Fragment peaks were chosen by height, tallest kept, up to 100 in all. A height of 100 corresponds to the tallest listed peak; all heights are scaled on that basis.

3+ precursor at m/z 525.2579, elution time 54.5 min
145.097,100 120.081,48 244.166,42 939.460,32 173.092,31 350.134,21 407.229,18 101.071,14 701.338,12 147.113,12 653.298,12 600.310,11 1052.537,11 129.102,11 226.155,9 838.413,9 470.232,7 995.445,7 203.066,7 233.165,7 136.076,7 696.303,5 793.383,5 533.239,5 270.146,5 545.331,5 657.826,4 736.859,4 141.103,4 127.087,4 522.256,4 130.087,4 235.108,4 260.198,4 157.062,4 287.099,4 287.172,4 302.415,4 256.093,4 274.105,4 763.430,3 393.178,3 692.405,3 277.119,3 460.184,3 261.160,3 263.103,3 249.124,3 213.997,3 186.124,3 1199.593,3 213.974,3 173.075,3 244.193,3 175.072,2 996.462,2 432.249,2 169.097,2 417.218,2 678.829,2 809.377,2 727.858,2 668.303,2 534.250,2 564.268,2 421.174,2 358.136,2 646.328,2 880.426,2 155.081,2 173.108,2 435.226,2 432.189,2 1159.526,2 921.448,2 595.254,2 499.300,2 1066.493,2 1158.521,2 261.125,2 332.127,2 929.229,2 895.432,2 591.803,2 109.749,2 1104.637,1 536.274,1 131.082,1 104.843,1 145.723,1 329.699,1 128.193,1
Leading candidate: TASDFITK(+57.02)MDYPK
How sure: 75%
Precursor neutral mass: 1572.752 Da
What each peak is:
147.113 y1 +K
244.166 y2 +P
407.229 y3 +Y
522.256 y4 +D
653.298 y5 +M
838.413 y6 +K(+57.02)
939.460 y7 +T
470.232 y7^2
1052.537 y8 +I
600.310 y9^2 +F
657.826 y10^2 +D
701.338 y11^2 +S
736.859 y12^2 +A
173.092 b2 +TA
129.102 y1-H2O
130.087 y1-NH3
226.155 y2-H2O
921.448 y7-H2O
591.803 y9-NH3^2
727.858 y12-H2O^2
155.081 b2-H2O
145.097 a2
175.072 internal-SD-CO
203.066 internal-SD
233.165 internal-FI-CO
235.108 internal-DF-CO
256.093 internal-ASD-H2O
261.125 internal-YP
261.160 internal-FI
263.103 internal-DF
274.105 internal-ASD
287.172 internal-TK(+57.02)
350.134 internal-SDF
421.174 internal-ASDF
432.189 internal-K(+57.02)MD
533.239 internal-TK(+57.02)MD
595.254 internal-K(+57.02)MDY
120.081 imm. F
136.076 imm. Y

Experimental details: Organism of origin: Homo sapiens. Conditions of this sample: material: synovial fluid; clinical group: knee osteoarthritis. For digestion, trypsin was used. How were the spectra acquired? On Q Exactive HF-X, using HCD.